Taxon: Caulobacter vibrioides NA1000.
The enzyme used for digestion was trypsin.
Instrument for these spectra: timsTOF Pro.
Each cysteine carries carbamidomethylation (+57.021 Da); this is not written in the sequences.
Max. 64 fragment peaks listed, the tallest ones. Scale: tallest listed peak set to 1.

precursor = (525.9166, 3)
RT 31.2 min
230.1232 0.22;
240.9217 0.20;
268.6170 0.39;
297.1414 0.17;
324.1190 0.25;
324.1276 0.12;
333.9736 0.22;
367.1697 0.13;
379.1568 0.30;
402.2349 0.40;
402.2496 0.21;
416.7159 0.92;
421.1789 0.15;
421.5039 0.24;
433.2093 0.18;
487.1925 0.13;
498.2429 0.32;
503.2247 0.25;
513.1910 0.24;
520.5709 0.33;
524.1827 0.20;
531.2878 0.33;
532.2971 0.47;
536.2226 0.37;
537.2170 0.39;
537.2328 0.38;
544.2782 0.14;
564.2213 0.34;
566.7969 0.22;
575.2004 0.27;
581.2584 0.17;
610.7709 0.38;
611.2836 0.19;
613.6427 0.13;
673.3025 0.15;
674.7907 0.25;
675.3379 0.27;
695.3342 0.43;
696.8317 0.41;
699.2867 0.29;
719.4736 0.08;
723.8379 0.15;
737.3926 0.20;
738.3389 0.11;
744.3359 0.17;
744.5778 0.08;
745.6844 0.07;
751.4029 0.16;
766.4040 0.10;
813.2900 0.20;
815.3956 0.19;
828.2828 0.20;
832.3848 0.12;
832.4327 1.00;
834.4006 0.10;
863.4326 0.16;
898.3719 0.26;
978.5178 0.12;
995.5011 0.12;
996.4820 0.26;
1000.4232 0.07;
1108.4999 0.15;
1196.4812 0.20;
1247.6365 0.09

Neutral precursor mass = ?
(m/z − 1.00728) × 3 = 1574.728 Da.

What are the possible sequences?
1. WAADHYPGFEGVAR: near certain

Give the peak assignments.
324.1276 ADH internal | 402.2496 y4 | 416.7159 y8^2 | 421.1789 b7^2 | 433.2093 FEGV internal | 487.1925 ADHY internal | 498.2429 y9^2 | 531.2878 y5 | 695.3342 y13^2 | 815.3956 y8-NH3 | 832.4327 y8 | 898.3719 b8 | 995.5011 y9